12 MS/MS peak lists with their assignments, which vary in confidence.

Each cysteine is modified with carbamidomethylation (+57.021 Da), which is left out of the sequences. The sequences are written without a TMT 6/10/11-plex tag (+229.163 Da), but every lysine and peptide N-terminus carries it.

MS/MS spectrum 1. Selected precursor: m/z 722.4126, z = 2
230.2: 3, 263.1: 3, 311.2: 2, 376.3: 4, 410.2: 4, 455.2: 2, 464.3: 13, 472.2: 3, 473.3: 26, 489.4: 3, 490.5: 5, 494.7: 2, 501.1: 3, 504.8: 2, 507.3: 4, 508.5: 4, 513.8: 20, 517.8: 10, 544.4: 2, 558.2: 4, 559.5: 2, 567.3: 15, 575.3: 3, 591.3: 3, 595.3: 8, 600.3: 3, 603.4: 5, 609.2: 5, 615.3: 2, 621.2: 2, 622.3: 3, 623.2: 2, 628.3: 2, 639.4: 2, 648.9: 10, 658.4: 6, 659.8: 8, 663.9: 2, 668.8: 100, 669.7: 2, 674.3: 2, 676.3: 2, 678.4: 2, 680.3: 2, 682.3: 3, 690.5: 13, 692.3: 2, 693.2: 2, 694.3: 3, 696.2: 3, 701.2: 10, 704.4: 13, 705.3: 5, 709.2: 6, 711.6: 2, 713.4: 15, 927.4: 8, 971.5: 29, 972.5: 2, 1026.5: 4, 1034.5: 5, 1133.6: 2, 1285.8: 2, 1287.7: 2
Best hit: EAAVQQDPK (45%); else something else (55%)
Assigned peaks:
376.3  y1
455.2  y2-H2O
473.3  y2 or a3
501.1  b3
600.3  b4
713.4  parent-H2O++
971.5  b7
972.5  b7 13C

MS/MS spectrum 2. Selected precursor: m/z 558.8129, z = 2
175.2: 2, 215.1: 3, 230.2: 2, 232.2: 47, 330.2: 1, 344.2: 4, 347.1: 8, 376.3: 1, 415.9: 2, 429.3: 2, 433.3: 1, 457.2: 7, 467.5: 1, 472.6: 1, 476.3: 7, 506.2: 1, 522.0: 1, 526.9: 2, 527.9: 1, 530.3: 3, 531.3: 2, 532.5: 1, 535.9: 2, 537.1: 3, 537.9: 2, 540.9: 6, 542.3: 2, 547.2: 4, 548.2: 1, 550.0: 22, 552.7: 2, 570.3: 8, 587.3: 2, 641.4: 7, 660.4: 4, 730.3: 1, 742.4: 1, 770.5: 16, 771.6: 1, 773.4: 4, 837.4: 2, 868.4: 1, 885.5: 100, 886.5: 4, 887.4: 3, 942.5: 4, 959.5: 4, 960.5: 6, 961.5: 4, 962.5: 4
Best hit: NLLAEN(deam)GR (99%)
Assigned peaks:
215.1  y2-NH3
232.2  y2
344.2  b1
347.1  y3
429.3  a2
457.2  b2
476.3  y4
530.3  y5-NH3
547.2  y5
548.2  y5 13C
550.0  parent-H2O++
570.3  b3
641.4  b4
660.4  y6
770.5  b5
771.6  b5 13C
773.4  y7
885.5  b6
886.5  b6 13C
942.5  b7

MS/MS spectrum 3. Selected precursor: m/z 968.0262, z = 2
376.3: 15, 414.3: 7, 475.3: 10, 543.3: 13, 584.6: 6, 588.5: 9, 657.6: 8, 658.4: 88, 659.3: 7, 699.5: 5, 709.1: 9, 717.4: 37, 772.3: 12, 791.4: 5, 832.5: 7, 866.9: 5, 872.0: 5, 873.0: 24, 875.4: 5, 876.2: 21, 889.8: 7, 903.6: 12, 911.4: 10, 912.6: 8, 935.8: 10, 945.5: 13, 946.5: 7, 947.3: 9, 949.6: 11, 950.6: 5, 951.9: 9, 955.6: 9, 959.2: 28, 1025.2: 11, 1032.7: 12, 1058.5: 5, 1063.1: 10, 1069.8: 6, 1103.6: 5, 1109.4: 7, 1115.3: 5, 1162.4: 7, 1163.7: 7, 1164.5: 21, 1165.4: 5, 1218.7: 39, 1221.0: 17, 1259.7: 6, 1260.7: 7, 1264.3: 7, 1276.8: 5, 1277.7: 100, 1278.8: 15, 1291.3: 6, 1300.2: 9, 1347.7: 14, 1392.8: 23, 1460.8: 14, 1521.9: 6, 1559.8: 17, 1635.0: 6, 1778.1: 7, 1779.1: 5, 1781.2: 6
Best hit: ALEN(deam)NMSLDEIVK (85%); else ALENN(deam)MSLDEIVK (15%)
Positional isomers that this scan does not fully resolve.
Assigned peaks (best match):
376.3  y1
414.3  b2
475.3  y2
543.3  b3
588.5  y3
658.4  b4
659.3  b4 13C
699.5  y4-H2O
717.4  y4
772.3  b5
832.5  y5
875.4  a6
903.6  b6
959.2  parent-H2O++
1032.7  y7
1103.6  b8
1163.7  y8
1218.7  b9
1259.7  y9-H2O
1260.7  y9-NH3
1277.7  y9
1278.8  y9 13C
1347.7  b10
1392.8  y10
1460.8  b11
1521.9  y11
1559.8  b12
1635.0  y12

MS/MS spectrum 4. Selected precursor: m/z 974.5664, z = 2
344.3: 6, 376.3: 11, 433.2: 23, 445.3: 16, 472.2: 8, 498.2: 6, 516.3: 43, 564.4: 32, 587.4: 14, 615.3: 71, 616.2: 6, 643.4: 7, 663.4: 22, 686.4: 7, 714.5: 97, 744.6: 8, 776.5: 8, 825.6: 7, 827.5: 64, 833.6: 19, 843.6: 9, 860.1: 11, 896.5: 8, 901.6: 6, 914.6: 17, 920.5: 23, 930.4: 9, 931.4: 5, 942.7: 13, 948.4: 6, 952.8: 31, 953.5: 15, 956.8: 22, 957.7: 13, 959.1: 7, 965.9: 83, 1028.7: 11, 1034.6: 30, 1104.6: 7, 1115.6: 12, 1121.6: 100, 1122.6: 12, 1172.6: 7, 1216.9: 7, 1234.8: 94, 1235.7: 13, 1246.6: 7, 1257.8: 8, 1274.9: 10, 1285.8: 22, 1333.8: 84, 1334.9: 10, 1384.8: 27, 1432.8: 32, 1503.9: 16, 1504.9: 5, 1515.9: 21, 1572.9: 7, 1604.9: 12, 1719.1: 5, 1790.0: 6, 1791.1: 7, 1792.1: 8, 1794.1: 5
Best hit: NTAVVISNSGLVMGK (99%)
Assigned peaks:
344.3  b1
376.3  y1
433.2  y2
445.3  b2
498.2  b3-H2O
516.3  b3
564.4  y3
587.4  a4
615.3  b4
616.2  b4 13C
663.4  y4
686.4  a5
714.5  b5
776.5  y5
827.5  b6
833.6  y6
896.5  b7-H2O
914.6  b7
920.5  y7
965.9  parent-H2O++
1028.7  b8
1034.6  y8
1104.6  y9-NH3
1115.6  b9
1121.6  y9
1122.6  y9 13C
1172.6  b10
1216.9  y10-H2O
1234.8  y10
1235.7  y10 13C
1257.8  a11
1285.8  b11
1333.8  y11
1334.9  y11 13C
1384.8  b12
1432.8  y12
1503.9  y13
1504.9  y13 13C
1515.9  b13
1572.9  b14
1604.9  y14

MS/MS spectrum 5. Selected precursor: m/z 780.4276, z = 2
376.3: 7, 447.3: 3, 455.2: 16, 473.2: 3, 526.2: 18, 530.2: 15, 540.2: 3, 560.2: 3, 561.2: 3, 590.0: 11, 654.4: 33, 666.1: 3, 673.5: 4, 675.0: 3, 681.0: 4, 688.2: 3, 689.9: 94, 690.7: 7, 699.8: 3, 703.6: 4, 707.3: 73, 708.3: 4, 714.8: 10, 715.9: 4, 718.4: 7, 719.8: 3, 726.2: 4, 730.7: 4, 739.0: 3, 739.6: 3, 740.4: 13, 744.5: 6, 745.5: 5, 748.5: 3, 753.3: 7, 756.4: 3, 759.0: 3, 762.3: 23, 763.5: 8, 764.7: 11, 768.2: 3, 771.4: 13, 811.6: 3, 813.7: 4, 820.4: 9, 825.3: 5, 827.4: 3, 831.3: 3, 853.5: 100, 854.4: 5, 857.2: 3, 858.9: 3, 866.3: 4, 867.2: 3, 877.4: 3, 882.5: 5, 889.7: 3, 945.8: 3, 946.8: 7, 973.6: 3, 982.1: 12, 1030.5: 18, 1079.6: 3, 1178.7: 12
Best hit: AASAPLLPEVEAY (90%)
Assigned peaks:
530.2  b4
707.3  y6
708.3  y6 13C
740.4  b6
771.4  parent-H2O++
820.4  y7
853.5  b7
854.4  b7 13C
1030.5  y9
1079.6  b9
1178.7  b10

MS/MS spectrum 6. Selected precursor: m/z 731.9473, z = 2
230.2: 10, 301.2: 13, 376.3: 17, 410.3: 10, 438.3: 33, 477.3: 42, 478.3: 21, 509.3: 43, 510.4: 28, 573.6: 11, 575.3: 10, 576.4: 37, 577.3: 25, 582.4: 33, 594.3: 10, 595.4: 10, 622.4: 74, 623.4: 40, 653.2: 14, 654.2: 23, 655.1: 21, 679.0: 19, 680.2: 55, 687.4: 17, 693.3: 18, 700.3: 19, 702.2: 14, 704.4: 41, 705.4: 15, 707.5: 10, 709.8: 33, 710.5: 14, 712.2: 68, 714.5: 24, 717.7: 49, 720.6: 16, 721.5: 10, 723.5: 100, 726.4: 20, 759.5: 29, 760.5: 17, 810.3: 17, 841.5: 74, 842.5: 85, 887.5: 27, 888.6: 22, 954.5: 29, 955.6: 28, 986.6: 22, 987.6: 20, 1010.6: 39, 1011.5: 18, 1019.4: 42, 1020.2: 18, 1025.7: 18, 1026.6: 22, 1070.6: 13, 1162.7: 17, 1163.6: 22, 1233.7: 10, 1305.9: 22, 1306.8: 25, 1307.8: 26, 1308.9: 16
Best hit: AHAIHQVTK (99%)
Assigned peaks:
301.2  b1
376.3  y1
410.3  a2
438.3  b2
477.3  y2
509.3  b3
576.4  y3
622.4  b4
623.4  b4 13C
687.4  y4-NH3
704.4  y4
705.4  y4 13C
759.5  b5
760.5  b5 13C
841.5  y5
887.5  b6
954.5  y6
986.6  b7
1025.7  y7
1070.6  b8-NH3
1162.7  y8

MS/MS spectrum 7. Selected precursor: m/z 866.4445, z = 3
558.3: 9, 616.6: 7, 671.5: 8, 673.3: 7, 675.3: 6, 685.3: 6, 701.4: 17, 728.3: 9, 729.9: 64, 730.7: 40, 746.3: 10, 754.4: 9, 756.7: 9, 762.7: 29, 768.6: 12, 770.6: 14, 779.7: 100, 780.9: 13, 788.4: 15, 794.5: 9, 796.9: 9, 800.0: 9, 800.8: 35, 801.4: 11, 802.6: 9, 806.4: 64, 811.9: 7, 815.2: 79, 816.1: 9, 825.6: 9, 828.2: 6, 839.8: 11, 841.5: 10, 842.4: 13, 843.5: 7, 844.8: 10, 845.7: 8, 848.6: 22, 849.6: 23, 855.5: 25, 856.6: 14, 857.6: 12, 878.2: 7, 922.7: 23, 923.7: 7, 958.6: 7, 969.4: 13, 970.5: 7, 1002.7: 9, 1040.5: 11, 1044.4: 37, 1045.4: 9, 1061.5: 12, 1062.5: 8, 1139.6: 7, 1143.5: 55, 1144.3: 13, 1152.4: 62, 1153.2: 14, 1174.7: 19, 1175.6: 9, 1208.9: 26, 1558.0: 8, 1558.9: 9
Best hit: ALDVNIFQTNLVASGANESEIY (90%)
Assigned peaks:
729.9  b11++
754.4  y6
770.6  b12-H2O++
779.7  b12++
815.2  b13++
825.6  y7
849.6  b14-H2O++
855.5  b6
856.6  b6 13C
878.2  b15-H2O++
922.7  b16++
969.4  y9
1002.7  b7
1040.5  y10
1044.4  b18++
1139.6  y11
1143.5  b20-H2O++
1152.4  b20++
1208.9  b21++
1558.0  b12
1558.9  b12 13C

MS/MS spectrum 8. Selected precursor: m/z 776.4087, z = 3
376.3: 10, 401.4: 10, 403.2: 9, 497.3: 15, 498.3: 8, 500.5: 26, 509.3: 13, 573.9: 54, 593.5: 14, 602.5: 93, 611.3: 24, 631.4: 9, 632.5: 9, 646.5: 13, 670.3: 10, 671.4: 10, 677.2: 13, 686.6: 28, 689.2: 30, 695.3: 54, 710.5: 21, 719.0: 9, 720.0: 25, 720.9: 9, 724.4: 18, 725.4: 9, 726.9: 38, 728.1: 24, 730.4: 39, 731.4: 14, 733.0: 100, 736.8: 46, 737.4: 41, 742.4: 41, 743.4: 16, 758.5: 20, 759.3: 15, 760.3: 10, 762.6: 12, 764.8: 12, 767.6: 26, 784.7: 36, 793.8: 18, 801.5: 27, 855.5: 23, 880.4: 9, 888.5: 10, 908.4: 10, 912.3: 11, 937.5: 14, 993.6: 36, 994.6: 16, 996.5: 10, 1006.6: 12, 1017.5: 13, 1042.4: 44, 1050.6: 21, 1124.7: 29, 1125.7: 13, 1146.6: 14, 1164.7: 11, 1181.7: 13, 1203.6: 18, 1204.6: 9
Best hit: TQTAVASEEGPATLPEAEALL (90%)
Assigned peaks:
573.9  b9++
602.5  b10++
631.4  b4
686.6  b12++
724.4  y7-H2O
725.4  y7-H2O 13C
730.4  b5
731.4  b5 13C
736.8  b13++
742.4  y7
743.4  y7 13C
784.7  b14-H2O++
801.5  b6
855.5  y8
888.5  b7
1006.6  b18++
1017.5  b8
1042.4  b19++
1124.7  y11
1125.7  y11 13C
1146.6  b9
1181.7  y12
1203.6  b10
1204.6  b10 13C

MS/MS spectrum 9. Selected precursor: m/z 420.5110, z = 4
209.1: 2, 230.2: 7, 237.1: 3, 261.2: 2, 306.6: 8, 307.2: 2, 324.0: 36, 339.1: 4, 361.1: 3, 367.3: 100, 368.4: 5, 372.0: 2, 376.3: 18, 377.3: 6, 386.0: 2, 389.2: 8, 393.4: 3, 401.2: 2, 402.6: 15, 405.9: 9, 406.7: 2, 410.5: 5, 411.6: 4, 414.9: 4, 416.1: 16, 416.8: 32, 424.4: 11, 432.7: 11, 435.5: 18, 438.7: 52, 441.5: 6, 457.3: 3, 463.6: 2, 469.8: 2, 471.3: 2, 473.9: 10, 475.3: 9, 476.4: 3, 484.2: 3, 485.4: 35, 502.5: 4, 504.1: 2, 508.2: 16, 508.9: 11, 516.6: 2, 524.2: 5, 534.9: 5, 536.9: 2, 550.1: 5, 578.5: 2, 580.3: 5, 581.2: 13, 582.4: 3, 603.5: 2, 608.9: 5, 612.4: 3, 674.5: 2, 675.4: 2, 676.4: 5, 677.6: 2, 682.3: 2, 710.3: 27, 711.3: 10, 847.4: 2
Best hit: FFGEHVKK (99%)
Assigned peaks:
324.0  y4+++
367.3  y2++ or y5+++
376.3  y1
416.1  parent-H2O++++
416.8  y3++
424.4  b5++
435.5  b7+++
473.9  b6++
485.4  y4++
524.2  b2
550.1  y5++
578.5  y6++
581.2  b3
582.4  b3 13C
710.3  b4
711.3  b4 13C
847.4  b5

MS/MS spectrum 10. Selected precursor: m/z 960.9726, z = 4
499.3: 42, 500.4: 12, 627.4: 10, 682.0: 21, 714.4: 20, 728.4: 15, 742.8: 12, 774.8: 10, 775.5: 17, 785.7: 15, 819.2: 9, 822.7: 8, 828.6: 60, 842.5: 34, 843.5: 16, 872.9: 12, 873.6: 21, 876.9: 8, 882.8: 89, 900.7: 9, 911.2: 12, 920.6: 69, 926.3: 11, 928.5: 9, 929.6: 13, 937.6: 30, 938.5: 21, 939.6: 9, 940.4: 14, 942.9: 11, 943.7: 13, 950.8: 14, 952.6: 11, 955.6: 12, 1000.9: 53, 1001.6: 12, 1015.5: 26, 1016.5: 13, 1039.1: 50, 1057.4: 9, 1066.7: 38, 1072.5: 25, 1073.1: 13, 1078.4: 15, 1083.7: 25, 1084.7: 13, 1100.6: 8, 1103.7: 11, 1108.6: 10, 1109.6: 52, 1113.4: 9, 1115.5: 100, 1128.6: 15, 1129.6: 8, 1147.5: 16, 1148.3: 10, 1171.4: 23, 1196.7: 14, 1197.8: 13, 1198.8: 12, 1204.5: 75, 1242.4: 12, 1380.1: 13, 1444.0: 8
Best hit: TGNPN(deam)GEDLPHWPVLDHDEQYLQLNTQPAVGR (80%); else TGN(deam)PNGEDLPHWPVLDHDEQYLQLNTQPAVGR (15%)
Positional isomers that this scan does not fully resolve.
Assigned peaks (best match):
499.3  y5
500.4  y5 13C
627.4  y6
682.0  b11++
714.4  b5
728.4  y7
774.8  b12++
842.5  y8
843.5  y8 13C
872.9  b14++ or y22+++
882.8  b21+++
929.6  b15++
955.6  y9
1000.9  b24+++
1015.5  b8
1016.5  b8 13C
1083.7  y10
1084.7  y10 13C
1113.4  b18++
1128.6  b9
1129.6  b9 13C
1147.5  y20++ or b28+++
1196.7  y11
1197.8  y11 13C
1444.0  b23++

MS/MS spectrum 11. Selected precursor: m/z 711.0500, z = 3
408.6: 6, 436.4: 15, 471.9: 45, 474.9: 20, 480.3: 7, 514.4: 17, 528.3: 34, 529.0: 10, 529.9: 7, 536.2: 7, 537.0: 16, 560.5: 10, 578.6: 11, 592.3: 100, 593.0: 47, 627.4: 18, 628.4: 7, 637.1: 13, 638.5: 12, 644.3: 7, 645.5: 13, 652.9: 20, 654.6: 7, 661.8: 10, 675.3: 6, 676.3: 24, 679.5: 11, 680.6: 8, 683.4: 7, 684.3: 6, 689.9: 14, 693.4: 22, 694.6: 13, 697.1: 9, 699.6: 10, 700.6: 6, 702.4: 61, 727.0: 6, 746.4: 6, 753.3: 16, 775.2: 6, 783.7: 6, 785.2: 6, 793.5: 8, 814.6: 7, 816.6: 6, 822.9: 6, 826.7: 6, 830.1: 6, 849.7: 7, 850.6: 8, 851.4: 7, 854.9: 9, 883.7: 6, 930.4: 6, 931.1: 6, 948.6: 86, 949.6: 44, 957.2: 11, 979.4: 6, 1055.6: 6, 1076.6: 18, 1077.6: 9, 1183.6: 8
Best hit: IHFPM(ox)ALQPGDIFFPR (98%)
Assigned peaks:
436.4  b5++
471.9  b6++
474.9  y8++
480.3  b2
528.3  b7++
592.3  b8++
627.4  b3
628.4  b3 13C
679.5  y5
727.0  b11++
753.3  y13++
783.7  b12++
826.7  y14++
948.6  y8
949.6  y8 13C
1055.6  b7
1076.6  y9
1077.6  y9 13C
1183.6  b8

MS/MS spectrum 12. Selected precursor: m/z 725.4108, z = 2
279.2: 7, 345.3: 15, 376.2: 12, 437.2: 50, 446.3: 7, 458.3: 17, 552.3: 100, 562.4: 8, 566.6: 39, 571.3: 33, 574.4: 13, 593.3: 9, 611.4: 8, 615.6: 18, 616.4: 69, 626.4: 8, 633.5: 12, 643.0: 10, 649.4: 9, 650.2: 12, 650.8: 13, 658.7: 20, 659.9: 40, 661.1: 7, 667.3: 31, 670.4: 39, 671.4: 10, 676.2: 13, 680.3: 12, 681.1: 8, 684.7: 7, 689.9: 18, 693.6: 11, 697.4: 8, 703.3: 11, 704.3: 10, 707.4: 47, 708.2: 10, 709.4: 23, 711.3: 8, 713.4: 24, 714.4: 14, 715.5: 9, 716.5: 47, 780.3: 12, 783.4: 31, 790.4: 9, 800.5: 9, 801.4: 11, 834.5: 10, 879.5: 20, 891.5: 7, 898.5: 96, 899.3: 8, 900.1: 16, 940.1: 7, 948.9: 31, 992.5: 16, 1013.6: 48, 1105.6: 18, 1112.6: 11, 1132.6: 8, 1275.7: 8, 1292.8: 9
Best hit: DLIVLN(deam)DVYR (99%)
Assigned peaks:
345.3  b1
437.2  y3
458.3  b2
552.3  y4
571.3  b3
667.3  y5
670.4  b4
671.4  b4 13C
716.5  parent-H2O++
780.3  y6
783.4  b5
879.5  y7
898.5  b6
992.5  y8
1013.6  b7
1105.6  y9
1112.6  b8
1275.7  b9

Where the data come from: The material is from Rattus norvegicus. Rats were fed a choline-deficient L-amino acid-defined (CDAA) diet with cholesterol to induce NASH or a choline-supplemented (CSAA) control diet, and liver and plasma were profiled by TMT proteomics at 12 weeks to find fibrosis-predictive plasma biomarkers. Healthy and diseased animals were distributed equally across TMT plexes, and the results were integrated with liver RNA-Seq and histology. Sample conditions: strain: Han Wistar (RjHan:WI); time: 12 weeks on diet; diet: CDAA and CSAA animals mixed in one TMT plex. The peptides come from proteins digested with trypsin. Mass spectrometer: Orbitrap Fusion Lumos. Fragmentation method: CID. Low-resolution MS/MS; allow 0.5 m/z on fragment masses.